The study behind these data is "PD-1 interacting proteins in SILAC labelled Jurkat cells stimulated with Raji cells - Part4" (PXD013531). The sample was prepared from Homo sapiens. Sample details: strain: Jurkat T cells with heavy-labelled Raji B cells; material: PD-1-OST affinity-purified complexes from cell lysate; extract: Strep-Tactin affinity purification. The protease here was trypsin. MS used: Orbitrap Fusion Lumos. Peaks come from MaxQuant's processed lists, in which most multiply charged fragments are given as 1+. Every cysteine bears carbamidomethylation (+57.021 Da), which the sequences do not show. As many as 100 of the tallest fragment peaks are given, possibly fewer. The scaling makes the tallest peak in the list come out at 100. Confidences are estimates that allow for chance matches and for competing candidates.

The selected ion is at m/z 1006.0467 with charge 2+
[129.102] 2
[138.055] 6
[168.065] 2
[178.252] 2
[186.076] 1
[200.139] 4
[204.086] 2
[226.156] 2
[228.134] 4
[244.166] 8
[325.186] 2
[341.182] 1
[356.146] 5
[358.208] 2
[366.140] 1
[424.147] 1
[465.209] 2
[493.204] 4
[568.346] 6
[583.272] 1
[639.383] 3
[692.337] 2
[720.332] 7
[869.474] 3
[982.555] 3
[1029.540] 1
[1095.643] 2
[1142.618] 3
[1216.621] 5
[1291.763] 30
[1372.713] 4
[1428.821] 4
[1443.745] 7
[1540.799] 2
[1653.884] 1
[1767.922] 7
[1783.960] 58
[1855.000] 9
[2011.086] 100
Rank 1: LNKSESAEHTIPSLFLPK [60%]
Peak annotations: 244.17 -> y2, 1783.96 -> y16, 228.13 -> b2, 1767.92 -> b16, 129.10 -> y1-H2O, 226.16 -> y2-H2O, 200.14 -> a2, 2011.09 -> precursor